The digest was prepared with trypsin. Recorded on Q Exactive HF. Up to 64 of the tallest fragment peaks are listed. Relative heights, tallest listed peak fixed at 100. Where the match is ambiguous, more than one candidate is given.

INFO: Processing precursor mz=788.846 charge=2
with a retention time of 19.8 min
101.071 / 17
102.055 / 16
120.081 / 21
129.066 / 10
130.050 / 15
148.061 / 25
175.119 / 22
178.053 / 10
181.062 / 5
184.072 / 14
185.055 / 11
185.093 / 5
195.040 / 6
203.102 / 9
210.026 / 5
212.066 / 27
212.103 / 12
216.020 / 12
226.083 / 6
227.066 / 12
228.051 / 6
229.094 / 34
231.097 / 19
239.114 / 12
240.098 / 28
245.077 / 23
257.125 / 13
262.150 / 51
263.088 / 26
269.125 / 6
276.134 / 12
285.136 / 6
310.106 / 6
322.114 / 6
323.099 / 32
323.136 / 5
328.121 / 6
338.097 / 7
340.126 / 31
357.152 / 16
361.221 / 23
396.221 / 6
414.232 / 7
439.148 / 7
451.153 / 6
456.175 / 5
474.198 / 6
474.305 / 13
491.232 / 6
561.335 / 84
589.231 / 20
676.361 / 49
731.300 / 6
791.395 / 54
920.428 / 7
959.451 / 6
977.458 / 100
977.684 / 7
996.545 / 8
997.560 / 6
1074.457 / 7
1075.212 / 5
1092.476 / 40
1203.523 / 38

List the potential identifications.
NNQQDGEDDSLVSR (secure, 99%)

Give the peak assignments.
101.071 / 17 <imm Q>
102.055 / 16 <imm E>
120.081 / 21 <?>
129.066 / 10 <?>
130.050 / 15 <?>
148.061 / 25 <?>
175.119 / 22 <y1+>
178.053 / 10 <?>
181.062 / 5 <?>
184.072 / 14 <?>
185.055 / 11 <?>
185.093 / 5 <?>
195.040 / 6 <?>
203.102 / 9 <?>
210.026 / 5 <?>
212.066 / 27 <b2-NH3+>
212.103 / 12 <?>
216.020 / 12 <?>
226.083 / 6 <?>
227.066 / 12 <internal ED-H2O>
228.051 / 6 <?>
229.094 / 34 <b2+>
231.097 / 19 <?>
239.114 / 12 <?>
240.098 / 28 <?>
245.077 / 23 <internal ED>
257.125 / 13 <internal QQ>
262.150 / 51 <y2+>
263.088 / 26 <?>
269.125 / 6 <?>
276.134 / 12 <?>
285.136 / 6 <?>
310.106 / 6 <?>
322.114 / 6 <?>
323.099 / 32 <?>
323.136 / 5 <?>
328.121 / 6 <?>
338.097 / 7 <?>
340.126 / 31 <b3-NH3+>
357.152 / 16 <b3+>
361.221 / 23 <y3+>
396.221 / 6 <?>
414.232 / 7 <?>
439.148 / 7 <?>
451.153 / 6 <?>
456.175 / 5 <?>
474.198 / 6 <?>
474.305 / 13 <y4+>
491.232 / 6 <?>
561.335 / 84 <y5+>
589.231 / 20 <?>
676.361 / 49 <y6+>
731.300 / 6 <?>
791.395 / 54 <y7+>
920.428 / 7 <y8+>
959.451 / 6 <y9-H2O+>
977.458 / 100 <y9+>
977.684 / 7 <?>
996.545 / 8 <?>
997.560 / 6 <?>
1074.457 / 7 <y10-H2O+>
1075.212 / 5 <?>
1092.476 / 40 <y10+>
1203.523 / 38 <y11-NH3+>

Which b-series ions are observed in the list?
b2 and b3.